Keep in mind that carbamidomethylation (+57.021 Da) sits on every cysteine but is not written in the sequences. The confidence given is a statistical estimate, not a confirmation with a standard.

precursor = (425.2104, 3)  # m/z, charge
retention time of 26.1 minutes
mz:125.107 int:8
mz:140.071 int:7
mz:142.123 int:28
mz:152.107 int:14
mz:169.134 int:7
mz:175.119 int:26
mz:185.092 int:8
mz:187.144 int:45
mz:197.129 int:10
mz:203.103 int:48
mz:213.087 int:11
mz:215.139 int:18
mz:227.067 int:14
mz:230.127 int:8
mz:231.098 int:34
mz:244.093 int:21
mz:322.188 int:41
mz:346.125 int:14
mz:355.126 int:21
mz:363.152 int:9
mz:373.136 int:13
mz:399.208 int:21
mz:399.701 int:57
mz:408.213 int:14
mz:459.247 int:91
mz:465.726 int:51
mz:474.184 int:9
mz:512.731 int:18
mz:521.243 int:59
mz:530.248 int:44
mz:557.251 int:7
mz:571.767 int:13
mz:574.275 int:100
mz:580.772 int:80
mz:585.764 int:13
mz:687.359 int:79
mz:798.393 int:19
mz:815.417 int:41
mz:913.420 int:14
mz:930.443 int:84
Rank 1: LTEDQLDHFR (confident, 99%)
PTMs: none | Chemical formula: C55H84N16O19 | Precursor error: -0.4 ppm | Share of listed intensity explained: 90% | Bonds covered: 9 of 9 | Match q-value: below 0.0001 | From protein: Pyruvate dehydrogenase E1 component (aceE, A0A0D8FY29) | Neutral mass: 1272.609 Da | Order not shown by the fragments: none
Peaks accounted for:
y1 175.119
y2 322.188
y3 459.247
y3++ 230.127
y4 574.275
y5 687.359
y6 815.417
y6++ 408.213
y7 930.443
y7++ 465.726
y8++ 530.248
y9++ 580.772
b2 215.139
y4-NH3 557.251
y6-NH3 798.393
y6-H2O++ 399.208
y6-NH3++ 399.701
y7-NH3 913.420
y8-H2O++ 521.243
y9-H2O++ 571.767
b2-H2O 197.129
a2 187.144
int(TE-CO) 203.103
int(TE-H2O) 213.087
int(TE) 231.098
int(DQ) 244.093
int(TED) 346.125
int(EDQ-H2O) 355.126
int(EDQ) 373.136
int(TEDQ) 474.184

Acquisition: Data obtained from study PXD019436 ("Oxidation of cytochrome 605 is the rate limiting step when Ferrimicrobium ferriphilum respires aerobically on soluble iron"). Species sampled: Ferrimicrobium acidiphilum DSM 19497. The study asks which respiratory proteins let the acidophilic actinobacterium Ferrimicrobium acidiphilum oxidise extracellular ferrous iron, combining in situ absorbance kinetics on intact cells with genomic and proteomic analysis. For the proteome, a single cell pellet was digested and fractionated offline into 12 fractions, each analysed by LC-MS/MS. The sample: strain: DSM 19497; material: cells. Digestion enzyme: trypsin. Precursors were fragmented using HCD; instrument: Orbitrap Fusion.